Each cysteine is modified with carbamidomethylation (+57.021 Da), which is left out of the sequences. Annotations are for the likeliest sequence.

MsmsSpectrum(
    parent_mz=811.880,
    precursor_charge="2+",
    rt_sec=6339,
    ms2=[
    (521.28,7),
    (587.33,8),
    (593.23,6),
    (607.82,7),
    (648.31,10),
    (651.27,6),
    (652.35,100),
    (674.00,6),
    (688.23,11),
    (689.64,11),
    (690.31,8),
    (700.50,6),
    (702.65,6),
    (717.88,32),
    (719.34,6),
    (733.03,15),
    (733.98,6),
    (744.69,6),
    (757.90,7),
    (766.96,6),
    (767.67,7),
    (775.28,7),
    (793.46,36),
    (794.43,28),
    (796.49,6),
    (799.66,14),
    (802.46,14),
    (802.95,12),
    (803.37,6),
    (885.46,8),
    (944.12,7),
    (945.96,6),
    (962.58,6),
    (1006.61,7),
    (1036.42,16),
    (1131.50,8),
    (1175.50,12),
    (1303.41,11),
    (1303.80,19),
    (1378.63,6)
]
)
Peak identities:
| m/z | ion |
|---|---|
| 587.33 | b6 |
| 652.35 | y12 2+ |
| 688.23 | b7 |
| 717.88 | y13 2+ |
| 775.28 | a8 |
| 802.95 | precursor-H2O 2+ |
| 1036.42 | y9 |
| 1131.50 | y10-H2O |
| 1175.50 | b11 |
| 1303.80 | y12 |
Sequence: GMMPGITDMLQDVSK [99%]
Modified residues: none | Theoretical neutral mass: 1621.7514 Da | Share of listed intensity explained: 45% | Bond coverage: 5 of 14 | Protein match: ferredoxin--NADP(+) reductase (AB1Y20_018307, A0AB34JQG2) | Residues: 322-336 | Taxon: Prymnesium parvum | Neutral mass: 1621.745 Da | Order not fixed by the main ion series: G1-M2, P4-I6, D8-Q11, D12-K15

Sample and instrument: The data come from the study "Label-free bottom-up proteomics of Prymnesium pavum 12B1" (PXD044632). Sample species: Prymnesium parvum. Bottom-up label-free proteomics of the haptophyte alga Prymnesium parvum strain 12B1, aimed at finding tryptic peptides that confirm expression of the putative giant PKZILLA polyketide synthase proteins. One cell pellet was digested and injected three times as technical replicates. Sample details: strain: 12B1; material: lyophilized cell pellet; extract: tryptic peptides (urea/SDS lysate). Peptides were generated by digestion with trypsin. Mass spectrometer Orbitrap Fusion, fragmentation CID. MS2 resolution: low (0.5 m/z tolerance).